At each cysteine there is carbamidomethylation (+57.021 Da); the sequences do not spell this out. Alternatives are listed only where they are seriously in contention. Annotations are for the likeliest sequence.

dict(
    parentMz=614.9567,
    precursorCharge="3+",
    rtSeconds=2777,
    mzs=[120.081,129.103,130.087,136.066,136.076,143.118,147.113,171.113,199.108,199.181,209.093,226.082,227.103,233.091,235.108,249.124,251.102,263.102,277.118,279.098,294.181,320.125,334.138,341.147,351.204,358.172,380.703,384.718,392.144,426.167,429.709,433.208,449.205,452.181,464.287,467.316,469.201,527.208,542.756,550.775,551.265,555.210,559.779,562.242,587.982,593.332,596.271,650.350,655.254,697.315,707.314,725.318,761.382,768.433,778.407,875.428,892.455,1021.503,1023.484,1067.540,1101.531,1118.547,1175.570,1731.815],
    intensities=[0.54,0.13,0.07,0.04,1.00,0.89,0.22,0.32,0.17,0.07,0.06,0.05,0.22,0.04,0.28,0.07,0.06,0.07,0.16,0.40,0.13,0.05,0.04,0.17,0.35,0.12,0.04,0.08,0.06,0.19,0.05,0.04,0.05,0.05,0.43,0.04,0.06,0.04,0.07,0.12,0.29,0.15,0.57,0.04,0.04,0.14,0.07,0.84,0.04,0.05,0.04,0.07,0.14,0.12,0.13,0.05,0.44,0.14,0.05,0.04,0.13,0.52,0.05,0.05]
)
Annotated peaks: 147.113: y1+ | 294.181: y2+ | 351.204: y3+ | 464.287: y4+ | 593.332: y5+ | 650.350: y6+ | 778.407: y7+ | 892.455: y8+ | 1021.503: y9+ | 1118.547: y10+ | 559.779: y10++ | 171.113: b2+ | 449.205: b4+ | 596.271: b5+ | 725.318: b6+ | 129.103: y1-H2O+ | 130.087: y1-NH3+ | 761.382: y7-NH3+ | 380.703: y7-H2O++ | 875.428: y8-NH3+ | 1101.531: y10-NH3+ | 550.775: y10-H2O++ | 551.265: y10-NH3++ | 707.314: b6-H2O+ | 143.118: a2+ | 199.108: internal EP-CO | 209.093: internal EP-H2O | 227.103: internal EP | 235.108: internal DF-CO | 249.124: internal FE-CO | 251.102: internal YD-CO | 263.102: internal DF | 277.118: internal FE | 279.098: internal YD | 341.147: internal PEN | 392.144: internal DFE | 426.167: internal YDF | 555.210: internal YDFE | 120.081: immonium F | 136.076: immonium Y
Candidate peptides:
* GLYDFEPENQGELGFK 99%
Mods: none; Theoretical neutral mass: 1841.8472 Da; Precursor mass error: +0.6 ppm; Bonds covered: 13 of 15; Source protein: Endophilin-A3 (SH3GL3, Q99963); Protein's organism: Homo sapiens; Neutral mass: 1841.848 Da

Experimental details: The sample under study is from Homo sapiens. Protease: trypsin. Peptides were fragmented with HCD.